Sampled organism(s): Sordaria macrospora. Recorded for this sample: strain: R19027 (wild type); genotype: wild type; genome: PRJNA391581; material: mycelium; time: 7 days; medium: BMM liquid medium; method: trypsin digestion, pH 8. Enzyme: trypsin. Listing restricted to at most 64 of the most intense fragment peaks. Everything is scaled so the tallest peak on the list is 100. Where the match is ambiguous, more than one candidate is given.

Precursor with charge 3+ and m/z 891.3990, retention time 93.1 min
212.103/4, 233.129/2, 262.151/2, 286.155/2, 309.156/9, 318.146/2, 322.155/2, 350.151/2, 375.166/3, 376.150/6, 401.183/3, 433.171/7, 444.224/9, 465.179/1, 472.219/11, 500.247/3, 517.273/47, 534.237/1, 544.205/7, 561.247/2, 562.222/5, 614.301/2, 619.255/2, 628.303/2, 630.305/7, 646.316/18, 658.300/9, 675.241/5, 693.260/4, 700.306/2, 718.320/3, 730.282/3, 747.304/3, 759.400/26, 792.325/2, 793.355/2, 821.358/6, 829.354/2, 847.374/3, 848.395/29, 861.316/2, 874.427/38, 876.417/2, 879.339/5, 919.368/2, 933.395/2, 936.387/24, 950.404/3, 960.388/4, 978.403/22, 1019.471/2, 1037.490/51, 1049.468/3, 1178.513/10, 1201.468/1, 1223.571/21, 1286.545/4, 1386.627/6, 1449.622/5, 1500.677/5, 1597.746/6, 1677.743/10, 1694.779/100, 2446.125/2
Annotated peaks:
y2: 262.151
y5: 517.273
y6: 646.316
y7: 759.400
y8: 874.427
y9: 1037.490
y10: 1223.571
y11: 1386.627
y12: 1500.677
y14: 1694.779
b6: 693.260
b7: 879.339
b8: 978.403
b11: 1286.545
b12: 1449.622
y5-NH3: 500.247
y6-H2O: 628.303
y9-H2O: 1019.471
y14-NH3: 1677.743
b6-H2O: 675.241
b7-H2O: 861.316
b8-H2O: 960.388
a8: 950.404
internal PN: 212.103
internal WV: 286.155
internal PPN: 309.156
internal GPY: 318.146
internal YW-CO: 322.155
internal YW: 350.151
internal PNY: 375.166
internal PYD: 376.150
internal DWV: 401.183
internal GPYD: 433.171
internal YDW: 465.179
internal PPNY: 472.219
internal PNYW: 561.247
internal PPNYW: 658.300
internal PPNYWY: 821.358
Top candidate: MEGPYDWVPPNYWYDIEPSASR
Confidence: very strong, 99%
Elemental formula: C124H166N28O37S
Precursor error: +2.3 ppm
Bonds covered: 12 of 21
From protein: Exo-1,4-beta-D-glucosaminidase (SMACR_05835, A0A8S8ZJT7)
Location: 514-535
Order taken from the database: M1-D6, P18-A20, S21-R22